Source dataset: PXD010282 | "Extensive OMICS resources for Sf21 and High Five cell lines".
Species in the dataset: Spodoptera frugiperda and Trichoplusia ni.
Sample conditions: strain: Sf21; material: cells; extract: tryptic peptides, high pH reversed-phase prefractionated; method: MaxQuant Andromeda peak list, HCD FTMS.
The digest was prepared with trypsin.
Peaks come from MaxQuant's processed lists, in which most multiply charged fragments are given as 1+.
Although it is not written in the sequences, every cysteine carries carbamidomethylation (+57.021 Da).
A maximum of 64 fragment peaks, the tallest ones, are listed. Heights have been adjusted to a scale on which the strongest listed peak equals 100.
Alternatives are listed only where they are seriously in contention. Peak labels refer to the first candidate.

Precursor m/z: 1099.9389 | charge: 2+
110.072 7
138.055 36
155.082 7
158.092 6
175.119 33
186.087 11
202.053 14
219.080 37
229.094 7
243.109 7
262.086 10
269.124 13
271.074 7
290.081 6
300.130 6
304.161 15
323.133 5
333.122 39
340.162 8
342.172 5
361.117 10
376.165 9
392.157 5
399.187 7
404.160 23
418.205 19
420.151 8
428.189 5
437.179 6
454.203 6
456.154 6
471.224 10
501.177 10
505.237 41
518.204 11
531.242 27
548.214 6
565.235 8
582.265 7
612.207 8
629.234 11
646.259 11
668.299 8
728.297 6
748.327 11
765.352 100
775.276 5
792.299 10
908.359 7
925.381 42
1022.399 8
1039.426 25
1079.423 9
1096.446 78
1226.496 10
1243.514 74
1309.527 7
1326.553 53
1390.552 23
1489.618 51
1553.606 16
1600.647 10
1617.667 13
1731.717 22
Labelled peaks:
155.082 → b2-CH4SO
158.092 → y1-NH3
175.119 → y1
186.087 → internal NA
219.080 → b2
243.109 → internal NQ
262.086 → internal M(+15.99)N
269.124 → b3-CH4SO
300.130 → internal NAN
304.161 → y2
333.122 → b3
340.162 → b4-CH4SO
376.165 → a4
404.160 → b4
418.205 → y3
428.189 → internal NANQ
454.203 → b5-CH4SO
501.177 → b5-NH3
505.237 → y4
518.204 → b5
582.265 → b6-CH4SO
629.234 → b6-NH3
646.259 → b6
668.299 → y5
748.327 → y6-NH3
765.352 → y6
792.299 → b7-NH3
908.359 → y7-NH3
925.381 → y7
1022.399 → y8-NH3
1039.426 → y8
1079.423 → y9-NH3
1096.446 → y9
1226.496 → y10-NH3
1243.514 → y10
1326.553 → y11-CH4SO
1390.552 → y11
1489.618 → y12-CH4SO
1553.606 → y12
1617.667 → y13-CH4SO
1731.717 → y14-CH4SO
Match: AM(+15.99)NANQYM(+15.99)FGNCPYSNER - firm, 99%
Molecular formula: C90H131N27O32S3
Error: +0.8 ppm
Backbone bonds with an ion: 16 of 17